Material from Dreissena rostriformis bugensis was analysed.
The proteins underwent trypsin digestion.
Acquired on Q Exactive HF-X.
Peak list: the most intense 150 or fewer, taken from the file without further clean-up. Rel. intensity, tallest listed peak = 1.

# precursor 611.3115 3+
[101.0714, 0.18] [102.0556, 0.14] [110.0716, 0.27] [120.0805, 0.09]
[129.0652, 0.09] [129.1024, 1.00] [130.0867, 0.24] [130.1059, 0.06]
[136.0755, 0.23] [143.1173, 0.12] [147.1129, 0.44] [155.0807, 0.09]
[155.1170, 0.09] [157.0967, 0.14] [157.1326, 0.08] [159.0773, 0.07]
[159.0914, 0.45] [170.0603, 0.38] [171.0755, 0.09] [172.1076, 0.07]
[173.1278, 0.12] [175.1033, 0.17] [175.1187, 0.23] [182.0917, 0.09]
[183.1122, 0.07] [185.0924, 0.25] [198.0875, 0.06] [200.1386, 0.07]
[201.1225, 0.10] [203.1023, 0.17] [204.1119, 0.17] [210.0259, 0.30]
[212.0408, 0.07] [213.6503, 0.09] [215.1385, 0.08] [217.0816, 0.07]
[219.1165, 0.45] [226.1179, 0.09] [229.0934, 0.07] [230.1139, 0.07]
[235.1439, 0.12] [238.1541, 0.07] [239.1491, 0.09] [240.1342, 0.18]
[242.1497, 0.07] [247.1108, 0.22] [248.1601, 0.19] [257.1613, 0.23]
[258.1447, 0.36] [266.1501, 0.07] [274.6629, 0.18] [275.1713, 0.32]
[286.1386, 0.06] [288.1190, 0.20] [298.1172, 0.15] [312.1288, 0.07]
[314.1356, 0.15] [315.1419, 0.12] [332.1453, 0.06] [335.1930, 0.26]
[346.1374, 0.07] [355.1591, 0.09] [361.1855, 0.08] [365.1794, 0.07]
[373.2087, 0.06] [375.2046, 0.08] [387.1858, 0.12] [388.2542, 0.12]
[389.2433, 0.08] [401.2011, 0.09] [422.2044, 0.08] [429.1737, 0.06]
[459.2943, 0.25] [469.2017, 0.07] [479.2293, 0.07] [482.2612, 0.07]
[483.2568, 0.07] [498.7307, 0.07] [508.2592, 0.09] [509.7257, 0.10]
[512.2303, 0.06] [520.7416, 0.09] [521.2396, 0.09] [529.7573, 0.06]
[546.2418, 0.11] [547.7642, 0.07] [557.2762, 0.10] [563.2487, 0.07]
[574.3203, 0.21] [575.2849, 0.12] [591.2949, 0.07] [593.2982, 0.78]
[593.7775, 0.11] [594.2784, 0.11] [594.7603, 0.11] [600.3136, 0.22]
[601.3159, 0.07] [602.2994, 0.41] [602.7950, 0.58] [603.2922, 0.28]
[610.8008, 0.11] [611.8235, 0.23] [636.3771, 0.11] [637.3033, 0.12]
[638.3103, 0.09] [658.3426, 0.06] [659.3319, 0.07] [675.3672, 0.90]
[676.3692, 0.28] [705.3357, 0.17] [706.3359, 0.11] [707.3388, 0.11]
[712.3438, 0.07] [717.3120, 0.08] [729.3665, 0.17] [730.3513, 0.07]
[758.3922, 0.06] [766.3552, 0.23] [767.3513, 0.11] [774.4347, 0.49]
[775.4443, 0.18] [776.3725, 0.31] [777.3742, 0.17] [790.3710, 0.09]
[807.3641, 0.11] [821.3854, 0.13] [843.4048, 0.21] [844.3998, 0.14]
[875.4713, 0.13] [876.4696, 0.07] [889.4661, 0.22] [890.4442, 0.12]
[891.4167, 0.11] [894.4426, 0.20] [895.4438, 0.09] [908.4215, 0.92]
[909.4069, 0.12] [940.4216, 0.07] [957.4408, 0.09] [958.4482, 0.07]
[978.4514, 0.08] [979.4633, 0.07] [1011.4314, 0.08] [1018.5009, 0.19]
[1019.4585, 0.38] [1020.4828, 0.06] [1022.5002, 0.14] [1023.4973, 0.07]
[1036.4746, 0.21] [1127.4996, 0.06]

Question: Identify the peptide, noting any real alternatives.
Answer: M[Oxidation]VKPGAENNTVTDAIQK
Match confidence: almost certain

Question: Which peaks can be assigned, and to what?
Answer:
147.11,y1
275.17,y2
388.25,y3
459.29,y4
574.32,y5
675.37,y6
774.43,y7
875.47,y8
247.11,b2
375.20,b3
600.31,b6
729.37,b7
365.18,b7^2+
843.40,b8
422.20,b8^2+
957.44,b9
479.23,b9^2+
529.76,b10^2+
129.10,y1-H2O
130.09,y1-NH3
257.16,y2-H2O
258.14,y2-NH3
658.34,y6-NH3
183.11,b2-CH4SO
712.34,b7-NH3
940.42,b9-NH3
520.74,b10-H2O^2+
219.12,a2
226.12,internal PGA
288.12,internal TDA
355.16,internal PGAE
387.19,internal VTDA
401.20,internal TDAI
429.17,internal AENN
469.20,internal PGAEN
101.07,imm Q
102.06,imm E
130.11,y1-H2O 13C
521.24,b10-H2O^2+ 13C
601.32,b6 13C
676.37,y6 13C
775.44,y7 13C
876.47,y8 13C
958.45,b9 13C

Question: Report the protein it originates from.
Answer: Peptidase M24 domain-containing protein (DPMN_031729, A0A9D4M2N9, Dreissena polymorpha), residues 155 to 171.

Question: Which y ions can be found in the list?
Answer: y1, y2, y3, y4, y5, y6, y7 and y8.